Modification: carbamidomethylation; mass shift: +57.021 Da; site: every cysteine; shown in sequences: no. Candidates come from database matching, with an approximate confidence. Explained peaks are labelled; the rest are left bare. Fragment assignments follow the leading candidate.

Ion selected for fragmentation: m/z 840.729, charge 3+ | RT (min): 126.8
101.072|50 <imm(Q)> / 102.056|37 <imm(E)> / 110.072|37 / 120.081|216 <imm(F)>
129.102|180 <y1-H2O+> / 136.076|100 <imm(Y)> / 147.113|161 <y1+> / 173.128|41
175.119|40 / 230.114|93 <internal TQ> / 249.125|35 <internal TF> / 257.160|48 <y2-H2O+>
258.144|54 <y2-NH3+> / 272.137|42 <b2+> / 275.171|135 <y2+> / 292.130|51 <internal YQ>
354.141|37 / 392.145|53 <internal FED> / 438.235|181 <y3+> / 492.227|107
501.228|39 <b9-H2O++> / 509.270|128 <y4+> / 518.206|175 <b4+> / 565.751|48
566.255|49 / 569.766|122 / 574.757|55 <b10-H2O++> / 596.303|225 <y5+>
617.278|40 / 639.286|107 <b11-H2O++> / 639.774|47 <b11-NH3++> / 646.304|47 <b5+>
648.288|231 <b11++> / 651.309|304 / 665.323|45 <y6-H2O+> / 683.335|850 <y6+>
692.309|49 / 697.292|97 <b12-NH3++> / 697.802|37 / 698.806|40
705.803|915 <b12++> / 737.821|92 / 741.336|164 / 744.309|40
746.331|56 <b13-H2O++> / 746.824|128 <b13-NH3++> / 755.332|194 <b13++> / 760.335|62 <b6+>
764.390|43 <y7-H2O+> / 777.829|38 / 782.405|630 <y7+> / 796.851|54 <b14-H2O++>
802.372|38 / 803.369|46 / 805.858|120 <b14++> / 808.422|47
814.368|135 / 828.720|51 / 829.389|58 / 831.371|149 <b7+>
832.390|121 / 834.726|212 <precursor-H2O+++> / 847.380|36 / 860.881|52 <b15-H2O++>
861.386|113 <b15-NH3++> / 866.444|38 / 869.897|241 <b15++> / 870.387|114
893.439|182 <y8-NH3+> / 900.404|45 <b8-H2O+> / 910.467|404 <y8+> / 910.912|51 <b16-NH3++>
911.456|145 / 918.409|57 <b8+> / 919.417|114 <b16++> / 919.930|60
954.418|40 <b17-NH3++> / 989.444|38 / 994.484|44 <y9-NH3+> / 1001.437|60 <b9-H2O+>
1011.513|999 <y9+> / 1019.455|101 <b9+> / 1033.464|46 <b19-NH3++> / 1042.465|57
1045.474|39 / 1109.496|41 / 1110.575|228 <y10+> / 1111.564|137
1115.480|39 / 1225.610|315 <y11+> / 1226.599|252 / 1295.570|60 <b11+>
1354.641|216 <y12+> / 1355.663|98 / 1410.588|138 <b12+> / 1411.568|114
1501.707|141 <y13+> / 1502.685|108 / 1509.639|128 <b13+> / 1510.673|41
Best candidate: DRMDKNASTFEDVTQVSSAYQK
Confidence in the match: 99%
Matched intensity: 76% | Bonds covered: 19 of 21 | Protein match: Src substrate cortactin (CTTN, Q14247) | Residues: 315-336 | Observed mass: 2519.165 Da | Order not fixed by the main ion series: D1-R2, M3-D4

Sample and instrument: The sample was sourced from Homo sapiens. MS/MS fragmentation: HCD.